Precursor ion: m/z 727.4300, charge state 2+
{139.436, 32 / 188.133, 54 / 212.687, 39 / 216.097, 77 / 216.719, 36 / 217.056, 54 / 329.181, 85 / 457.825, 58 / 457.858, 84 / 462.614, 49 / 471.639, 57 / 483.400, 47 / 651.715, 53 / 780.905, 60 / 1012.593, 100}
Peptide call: SQLLNGLPPLVFR
How sure: strong, 90%
Other candidates: none in contention
Modified residues: none | Calculated mass: 1452.8453 Da | Error: +0.1 ppm | Explained intensity: 30% | Backbone bonds with an ion: 3 of 12 | Neutral mass: 1452.845 Da | Order taken from the database: S1-Q2, N5-R13
Ions assigned: 1012.59 y9; 216.10 b2; 329.18 b3

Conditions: Biological source: Arabidopsis thaliana. Digestion enzyme: trypsin. MS/MS acquired on Q Exactive. Processing: isotope clusters collapsed and converted to charge 1; other peaks left as measured.